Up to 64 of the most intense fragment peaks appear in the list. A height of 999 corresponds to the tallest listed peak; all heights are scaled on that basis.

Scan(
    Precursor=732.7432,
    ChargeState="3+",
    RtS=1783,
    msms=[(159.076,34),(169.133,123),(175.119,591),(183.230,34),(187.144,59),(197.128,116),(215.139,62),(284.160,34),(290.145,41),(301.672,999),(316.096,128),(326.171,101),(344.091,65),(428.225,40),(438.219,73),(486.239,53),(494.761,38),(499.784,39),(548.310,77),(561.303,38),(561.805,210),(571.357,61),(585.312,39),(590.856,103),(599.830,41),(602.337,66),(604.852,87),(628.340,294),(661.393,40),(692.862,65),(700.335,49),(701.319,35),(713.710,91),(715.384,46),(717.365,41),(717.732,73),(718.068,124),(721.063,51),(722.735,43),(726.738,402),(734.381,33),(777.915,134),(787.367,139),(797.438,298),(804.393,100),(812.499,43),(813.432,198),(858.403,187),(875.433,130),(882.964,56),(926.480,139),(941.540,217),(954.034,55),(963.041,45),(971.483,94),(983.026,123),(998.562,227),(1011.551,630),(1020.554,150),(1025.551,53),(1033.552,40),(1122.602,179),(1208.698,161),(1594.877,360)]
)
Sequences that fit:
1. LTSLRAGIEGPLLASDVGRDR | almost certain, 99%
Modified residues: none
Precursor error: +2.5 ppm
Explained intensity: 75%
Source protein: Protein SON (SON, P18583)
Location: 1745-1765
Protein's organism: Homo sapiens
Order not shown by the fragments: L1-T2, S3-R5, G7-I8, V17-R19
Marked peaks: AS internal 159.076, y1 175.119, a2 187.144, b2-H2O 197.128, b2 215.139, b3-H2O 284.160, y2 290.145, y5²⁺ 301.672, DVGR internal 428.225, y8²⁺ 438.219, y4-NH3 486.239, y9²⁺ 494.761, b10²⁺ 499.784, b11²⁺ 548.310, b5 571.357, y5-NH3 585.312, y11²⁺ 599.830, y5 602.337, b12²⁺ 604.852, y12²⁺ 628.340, b13²⁺ 661.393, y13²⁺ 692.862, y6-NH3 700.335, y6 717.365, p-H2O³⁺ 726.738, y15²⁺ 777.915, y7-NH3 787.367, y7 804.393, b8 812.499, y16²⁺ 813.432, y8-NH3 858.403, y8 875.433, y17-NH3²⁺ 882.964, b9 941.540, b19²⁺ 954.034, y9-NH3 971.483, y19-NH3²⁺ 983.026, b10 998.562, b20²⁺ 1011.551, y20-NH3²⁺ 1033.552, b12 1208.698, b16 1594.877

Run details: The sample was sourced from Homo sapiens. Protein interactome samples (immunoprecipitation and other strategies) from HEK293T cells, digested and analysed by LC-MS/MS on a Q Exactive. Conditions of this sample: strain: HEK293T; material: cells. For digestion, trypsin was used. MS/MS fragmentation: HCD.